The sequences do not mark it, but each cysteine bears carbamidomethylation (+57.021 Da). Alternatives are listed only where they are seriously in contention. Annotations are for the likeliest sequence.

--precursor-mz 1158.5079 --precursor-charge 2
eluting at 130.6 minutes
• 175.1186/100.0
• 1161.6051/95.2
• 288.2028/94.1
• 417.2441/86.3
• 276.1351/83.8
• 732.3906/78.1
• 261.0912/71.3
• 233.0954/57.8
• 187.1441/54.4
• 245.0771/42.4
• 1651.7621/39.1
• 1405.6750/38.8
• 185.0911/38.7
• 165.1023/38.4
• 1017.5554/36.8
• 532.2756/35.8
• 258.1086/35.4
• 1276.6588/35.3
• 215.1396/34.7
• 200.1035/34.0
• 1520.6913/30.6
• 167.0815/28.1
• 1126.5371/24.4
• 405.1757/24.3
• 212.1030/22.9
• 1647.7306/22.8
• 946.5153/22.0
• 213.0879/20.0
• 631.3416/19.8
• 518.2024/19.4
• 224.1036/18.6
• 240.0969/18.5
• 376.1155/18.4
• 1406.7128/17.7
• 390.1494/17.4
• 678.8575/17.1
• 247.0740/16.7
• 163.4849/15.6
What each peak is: 175.1186 -> y1 +R | 288.2028 -> y2 +L | 417.2441 -> y3 +E | 532.2756 -> y4 +D | 631.3416 -> y5 +V | 732.3906 -> y6 +T | 946.5153 -> y8 +TI | 1017.5554 -> y9 +A | 1161.6051 -> y11 +GS | 1276.6588 -> y12 +D | 1405.6750 -> y13 +E | 1520.6913 -> y14 +D | 1651.7621 -> y15 +M | 261.0912 -> b2 +EM | 390.1494 -> b3-H2O | 518.2024 -> b4-H2O | 233.0954 -> a2 | 187.1441 -> internal TI-CO | 215.1396 -> internal TI | 240.0969 -> internal QE-H2O | 245.0771 -> internal DE | 247.0740 -> internal MD | 258.1086 -> internal QE | 276.1351 -> internal FQ | 376.1155 -> internal EMD | 405.1757 -> internal FQE
Top candidate: EMFQEMDEDGSATITVDELR (confident)
Mods: none
Elemental formula: C95H150N24O39S2
Precursor mass error: +3.4 ppm
Bond coverage: 14 of 19
From protein: Calcium-dependent protein kinase (CHLRE_19g750597v5, A0A2K3CND8)
Residues: 342-361
Neutral mass: 2315.001 Da
Order taken from the database: E1-M2, F3-E5, G10-S11, T13-I14

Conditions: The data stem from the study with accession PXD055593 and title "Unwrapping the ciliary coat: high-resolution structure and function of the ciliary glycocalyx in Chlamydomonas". Sample: Chlamydomonas reinhardtii. The sample: strain: M32; genotype: wild type; material: isolated cilia. For digestion, trypsin was used. The instrument in this experiment was Q Exactive HF; ions were fragmented by HCD.